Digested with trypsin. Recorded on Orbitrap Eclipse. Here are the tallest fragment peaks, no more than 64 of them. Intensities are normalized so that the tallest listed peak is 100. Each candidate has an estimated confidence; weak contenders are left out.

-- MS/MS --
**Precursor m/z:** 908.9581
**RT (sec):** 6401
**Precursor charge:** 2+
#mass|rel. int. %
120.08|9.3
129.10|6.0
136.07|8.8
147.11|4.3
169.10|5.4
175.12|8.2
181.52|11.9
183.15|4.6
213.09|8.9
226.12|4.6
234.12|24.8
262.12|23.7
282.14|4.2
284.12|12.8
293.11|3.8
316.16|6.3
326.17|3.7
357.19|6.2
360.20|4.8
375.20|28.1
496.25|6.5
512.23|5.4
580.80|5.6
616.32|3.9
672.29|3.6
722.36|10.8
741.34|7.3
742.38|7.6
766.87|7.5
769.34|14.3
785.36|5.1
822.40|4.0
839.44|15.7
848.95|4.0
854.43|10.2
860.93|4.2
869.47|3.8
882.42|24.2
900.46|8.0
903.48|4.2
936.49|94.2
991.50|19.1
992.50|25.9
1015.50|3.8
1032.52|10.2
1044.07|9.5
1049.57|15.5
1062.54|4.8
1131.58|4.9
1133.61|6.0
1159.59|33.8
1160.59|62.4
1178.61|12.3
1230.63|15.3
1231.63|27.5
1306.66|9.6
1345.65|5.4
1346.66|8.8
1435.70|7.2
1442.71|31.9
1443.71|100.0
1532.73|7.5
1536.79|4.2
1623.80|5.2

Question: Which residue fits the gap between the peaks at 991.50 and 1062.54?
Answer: The gap comes to 71.04. The residue that fits is alanine (A), residue mass 71.04.

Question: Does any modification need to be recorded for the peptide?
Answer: Modified: yes (carbamidomethylation on C12).

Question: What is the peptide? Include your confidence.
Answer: NFLPDAPAPALC[Carbamidomethyl]DFLR
How sure: 99%
Not ruled out: none close

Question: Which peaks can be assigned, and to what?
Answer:
120.08: Imm-F
175.12: y1+
234.12: a2+
262.12: b2+
284.12: internal-PDA
326.17: internal-LPD
357.19: b3-H2O+
375.20: b3+
496.25: y8++
991.50: y8+
1062.54: y9+
1159.59: y10+
1230.63: y11+
1345.65: y12+
1346.66: y12+ isotope
1442.71: y13+

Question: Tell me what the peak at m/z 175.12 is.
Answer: The ion observed at m/z 175.12 is y1+. It represents the last residue (R), charge 1+.

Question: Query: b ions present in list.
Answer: b2 and b3.

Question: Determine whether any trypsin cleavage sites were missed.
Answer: Zero.

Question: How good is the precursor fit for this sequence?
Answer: Theoretical m/z = 908.9562, thus error = +2.1 ppm.